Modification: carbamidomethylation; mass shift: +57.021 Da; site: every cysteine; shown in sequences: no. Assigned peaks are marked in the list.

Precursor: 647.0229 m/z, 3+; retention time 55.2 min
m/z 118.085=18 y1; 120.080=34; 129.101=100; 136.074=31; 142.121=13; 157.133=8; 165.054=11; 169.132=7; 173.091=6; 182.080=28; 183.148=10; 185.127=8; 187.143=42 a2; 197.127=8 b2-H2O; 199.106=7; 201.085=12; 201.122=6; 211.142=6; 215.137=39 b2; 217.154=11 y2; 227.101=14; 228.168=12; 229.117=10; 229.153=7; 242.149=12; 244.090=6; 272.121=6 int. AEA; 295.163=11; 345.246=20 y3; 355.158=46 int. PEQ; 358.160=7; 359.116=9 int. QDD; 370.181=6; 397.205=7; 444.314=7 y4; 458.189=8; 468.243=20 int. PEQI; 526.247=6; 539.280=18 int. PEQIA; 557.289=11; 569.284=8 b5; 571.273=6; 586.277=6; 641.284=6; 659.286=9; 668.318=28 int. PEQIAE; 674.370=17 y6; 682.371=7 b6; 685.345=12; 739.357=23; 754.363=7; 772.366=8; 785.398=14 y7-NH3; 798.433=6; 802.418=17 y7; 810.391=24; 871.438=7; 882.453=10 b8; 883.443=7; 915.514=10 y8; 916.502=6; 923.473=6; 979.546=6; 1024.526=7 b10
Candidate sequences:
1) LTPEQIAEAALQDDVKVV: 90%
Mods: none; Formula: C85H143N21O30; Theoretical neutral mass: 1938.0310 Da; Error: +8.2 ppm; Explained intensity: 40%; Order taken from the database: L1-T2, P3-Q5, A7-E8

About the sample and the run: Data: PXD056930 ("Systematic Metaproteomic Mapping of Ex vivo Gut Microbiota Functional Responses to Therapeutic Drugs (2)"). Ex vivo fecal microbiota cultured with drugs; proteins trypsin-digested; label-free nanoLC-MS/MS on C18 tip column, 1 h gradient, Orbitrap Exploris 480, DDA top-15 HCD. The sample: organism: human gut metagenome; material: feces (ex vivo cultured gut microbiota). Peptides were produced with trypsin as the protease. Setup: Orbitrap Exploris 480, HCD.